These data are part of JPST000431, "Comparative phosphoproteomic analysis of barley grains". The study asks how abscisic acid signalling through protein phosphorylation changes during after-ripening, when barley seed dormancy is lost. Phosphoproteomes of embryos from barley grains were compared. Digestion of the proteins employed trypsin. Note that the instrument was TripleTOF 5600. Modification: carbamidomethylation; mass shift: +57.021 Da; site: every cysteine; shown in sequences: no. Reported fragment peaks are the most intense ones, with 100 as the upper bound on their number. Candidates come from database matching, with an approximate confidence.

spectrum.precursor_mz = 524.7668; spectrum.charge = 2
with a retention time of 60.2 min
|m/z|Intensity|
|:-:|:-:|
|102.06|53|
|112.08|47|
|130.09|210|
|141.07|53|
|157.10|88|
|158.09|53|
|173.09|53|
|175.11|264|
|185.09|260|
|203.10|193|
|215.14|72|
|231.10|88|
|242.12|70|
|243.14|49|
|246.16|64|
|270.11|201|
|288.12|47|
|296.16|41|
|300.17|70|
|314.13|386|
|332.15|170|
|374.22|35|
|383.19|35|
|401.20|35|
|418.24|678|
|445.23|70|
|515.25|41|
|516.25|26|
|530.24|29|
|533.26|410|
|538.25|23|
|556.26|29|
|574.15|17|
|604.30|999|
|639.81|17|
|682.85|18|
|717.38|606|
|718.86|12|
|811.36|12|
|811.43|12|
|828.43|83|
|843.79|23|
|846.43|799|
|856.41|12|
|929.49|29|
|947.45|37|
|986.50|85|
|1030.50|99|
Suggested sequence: TTEIADTAAR (99%)
Modifications: none
Elemental formula: C42H73N13O18
Precursor error: -0.6 ppm
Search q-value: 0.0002
Observed mass: 1047.519 Da
Order not fixed by the main ion series: T7-A8, A9-R10
Marked peaks: Imm-E = 102.06 | y1-NH3 = 158.09 | int. TA = 173.09 | b2-H2O = 185.09 | b2 = 203.10 | int. TE = 231.10 | y2 = 246.16 | y3-NH3 = 300.17 | b3-H2O = 314.13 | b3 = 332.15 | int. IADT = 401.20 | y4 = 418.24 | b4 = 445.23 | y5-H2O = 515.25 | precursor-NH3²⁺ = 516.25 | y5 = 533.26 | y6 = 604.30 | y7 = 717.38 | y8-H2O = 828.43 | y8 = 846.43 | b9-H2O = 856.41